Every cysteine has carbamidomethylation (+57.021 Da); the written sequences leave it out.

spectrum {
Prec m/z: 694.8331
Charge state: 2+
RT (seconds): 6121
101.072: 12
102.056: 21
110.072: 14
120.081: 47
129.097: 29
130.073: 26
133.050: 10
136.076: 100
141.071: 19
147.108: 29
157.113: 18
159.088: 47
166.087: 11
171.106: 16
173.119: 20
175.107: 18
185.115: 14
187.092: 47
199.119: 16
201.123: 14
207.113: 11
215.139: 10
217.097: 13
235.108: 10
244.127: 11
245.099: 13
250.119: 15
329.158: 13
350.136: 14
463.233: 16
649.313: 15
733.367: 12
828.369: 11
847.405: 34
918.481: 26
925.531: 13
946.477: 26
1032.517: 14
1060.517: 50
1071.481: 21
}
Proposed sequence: AREQTFGGVNYF
Assignment confidence: good, 85%
Chemical formula: C63H89N17O19
Theoretical neutral mass: 1387.6521 Da
Precursor mass error: -0.3 ppm
Protein match: Cystatin-S (CST4, P01036)
Position in protein: 73-84
Precursor neutral mass: 1387.652 Da
Specificity: one end was not made by the enzyme
Fragment assignments: 101.072 (immonium Q), 102.056 (immonium E), 120.081 (immonium F), 136.076 (immonium Y), 166.087 (y(1)), 733.367 (b(6)), 847.405 (b(8)), 918.481 (a(9)), 946.477 (b(9)), 1060.517 (b(10))

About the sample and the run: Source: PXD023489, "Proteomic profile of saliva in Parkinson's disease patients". The biological material was derived from Homo sapiens. Protein digestion was performed with trypsin. Analysis was carried out on Q Exactive.